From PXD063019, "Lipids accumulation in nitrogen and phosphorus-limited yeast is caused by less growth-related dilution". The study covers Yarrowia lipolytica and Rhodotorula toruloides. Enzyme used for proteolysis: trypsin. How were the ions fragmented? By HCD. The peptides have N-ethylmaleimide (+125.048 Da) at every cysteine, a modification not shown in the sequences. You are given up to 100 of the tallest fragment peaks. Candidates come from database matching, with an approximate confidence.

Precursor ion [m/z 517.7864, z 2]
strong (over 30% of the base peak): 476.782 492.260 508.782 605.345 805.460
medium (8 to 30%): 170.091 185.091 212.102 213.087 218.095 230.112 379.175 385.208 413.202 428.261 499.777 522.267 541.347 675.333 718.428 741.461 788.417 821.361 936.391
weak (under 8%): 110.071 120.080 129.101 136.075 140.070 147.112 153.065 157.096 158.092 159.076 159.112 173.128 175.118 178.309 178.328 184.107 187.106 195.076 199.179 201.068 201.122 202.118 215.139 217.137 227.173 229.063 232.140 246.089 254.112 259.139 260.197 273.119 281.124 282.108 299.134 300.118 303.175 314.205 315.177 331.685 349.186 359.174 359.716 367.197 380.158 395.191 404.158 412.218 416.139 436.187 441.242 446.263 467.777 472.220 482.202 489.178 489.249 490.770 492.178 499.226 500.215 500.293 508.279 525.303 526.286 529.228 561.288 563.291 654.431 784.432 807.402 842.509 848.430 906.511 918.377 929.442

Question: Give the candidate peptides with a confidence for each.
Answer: QTSLLIM[Oxidation]GR, probability 0.99

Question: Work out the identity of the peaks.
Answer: y1-NH3 at 158.092 | int. SL-CO at 173.128 | y1 at 175.118 | int. LL-CO at 199.179 | int. SL at 201.122 | a2 at 202.118 | b2-H2O at 212.102 | b2-NH3 at 213.087 | int. LL at 227.173 | b2 at 230.112 | y2 at 232.140 | b3-H2O at 299.134 | b3-NH3 at 300.118 | y5(2+) at 303.175 | int. SLL at 314.205 | y3-CH4SO at 315.177 | y6(2+) at 359.716 | y3 at 379.175 | b4-H2O at 412.218 | b4-NH3 at 413.202 | y4-CH4SO at 428.261 | y4 at 492.260 | p-H2O(2+) at 508.782 | b5-H2O at 525.303 | b5-NH3 at 526.286 | y5-CH4SO at 541.347 | y5 at 605.345 | y6-CH4SO at 654.431 | y6 at 718.428 | y7-CH4SO at 741.461 | y7 at 805.460 | y8-CH4SO at 842.509 | y8 at 906.511

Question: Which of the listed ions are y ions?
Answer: y1, y2, y3, y4, y5, y6, y7 and y8.